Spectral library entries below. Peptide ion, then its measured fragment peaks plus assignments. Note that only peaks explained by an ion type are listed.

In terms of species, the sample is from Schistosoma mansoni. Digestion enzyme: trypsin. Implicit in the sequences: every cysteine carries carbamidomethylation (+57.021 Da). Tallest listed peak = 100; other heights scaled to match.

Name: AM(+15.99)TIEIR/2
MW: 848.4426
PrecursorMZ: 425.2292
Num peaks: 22
74.061 11 Imm-T
84.045 18 Imm-E-18
86.097 70 Imm-L/I
102.055 10 Imm-E
104.053 6 Imm-M
155.082 11 b2-64
158.092 8 y1-17
175.119 29 y1
187.144 7 int(TI-28)
197.129 25 int(TI-18)
215.140 14 int(TI)
219.080 12 b2
256.129 3 b3-64
271.177 3 y2-17
288.203 54 y2
344.182 4 int(TIE)
393.231 6 prec-64^2
417.246 31 y3
498.257 3 b5-64
530.330 40 y4
613.366 10 y5-18
631.378 100 y5
Confidence in the match: 99%

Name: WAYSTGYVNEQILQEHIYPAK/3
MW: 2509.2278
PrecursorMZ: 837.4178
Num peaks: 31
200.139 6 y2-18
218.150 13 y2
221.092 6 int(GY)
223.108 9 int(YS-28)
230.129 76 a2
244.093 13 int(NE)
251.102 6 int(YS)
251.151 7 int(HI)
258.124 97 b2
261.123 7 int(YP)
315.203 100 y3
322.140 16 int(AYS)
343.162 6 int(VNE)
372.151 12 int(NEQ)
421.185 14 b3
460.256 8 y4-18
478.266 62 y4
508.250 11 int(LQEH)
591.352 11 y5
728.410 21 y6
857.455 34 y7
967.497 7 y8-18
985.514 39 y8
1089.510 11 b18-18^2
1098.595 93 y9
1211.679 48 y10
1322.700 7 y11-17
1339.737 30 y11
1468.774 18 y12
1582.827 51 y13
1681.889 6 y14
Confidence in the match: 99%